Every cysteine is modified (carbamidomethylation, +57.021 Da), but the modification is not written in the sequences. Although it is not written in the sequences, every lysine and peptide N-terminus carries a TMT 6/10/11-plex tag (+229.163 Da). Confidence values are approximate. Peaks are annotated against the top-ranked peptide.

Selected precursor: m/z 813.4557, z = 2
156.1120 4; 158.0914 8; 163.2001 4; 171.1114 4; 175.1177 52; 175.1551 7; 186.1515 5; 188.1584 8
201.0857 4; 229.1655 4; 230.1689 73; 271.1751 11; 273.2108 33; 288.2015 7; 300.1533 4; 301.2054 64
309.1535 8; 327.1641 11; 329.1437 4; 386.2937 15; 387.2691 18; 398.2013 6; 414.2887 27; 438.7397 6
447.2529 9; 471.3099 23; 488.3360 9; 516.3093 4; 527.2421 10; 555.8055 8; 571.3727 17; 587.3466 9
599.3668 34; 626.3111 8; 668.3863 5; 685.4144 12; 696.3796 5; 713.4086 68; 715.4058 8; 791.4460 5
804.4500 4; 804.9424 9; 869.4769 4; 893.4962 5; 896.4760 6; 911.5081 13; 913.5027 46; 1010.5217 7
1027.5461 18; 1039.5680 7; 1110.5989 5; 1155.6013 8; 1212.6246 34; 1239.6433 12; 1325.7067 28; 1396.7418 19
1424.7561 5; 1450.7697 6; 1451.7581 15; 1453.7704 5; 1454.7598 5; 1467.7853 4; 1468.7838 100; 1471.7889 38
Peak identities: 158.0914 -> y1-NH3, 171.1114 -> int. LG, 175.1177 -> y1, 201.0857 -> int. AE, 230.1689 -> tag ion, 271.1751 -> y2-NH3, 273.2108 -> a1, 288.2015 -> y2, 300.1533 -> int. AEV, 301.2054 -> b1, 309.1535 -> int. PTQ-H2O, 327.1641 -> int. PTQ, 329.1437 -> int. QAE, 386.2937 -> a2, 387.2691 -> y3, 398.2013 -> int. PTQA, 414.2887 -> b2, 471.3099 -> b3, 516.3093 -> y4, 527.2421 -> int. PTQAE, 571.3727 -> a4, 587.3466 -> y5, 599.3668 -> b4, 626.3111 -> int. PTQAEV, 685.4144 -> a5, 696.3796 -> b5-NH3, 713.4086 -> b5, 715.4058 -> y6, 804.4500 -> precursor-H2O 2+, 804.9424 -> precursor-NH3 2+, 893.4962 -> b7-H2O, 896.4760 -> y8-NH3, 911.5081 -> b7, 913.5027 -> y8, 1010.5217 -> y9-NH3, 1027.5461 -> y9, 1039.5680 -> b8, 1110.5989 -> b9, 1155.6013 -> y10, 1212.6246 -> y11, 1239.6433 -> b10, 1325.7067 -> y12
Match: ALGQNPTQAEVLR - 99%
Monoisotopic mass: 1624.9100 Da
Share of listed intensity explained: 73%
Residues whose order the peaks leave open: P6-T7

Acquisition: Cleaved with trypsin. Fragmented using HCD.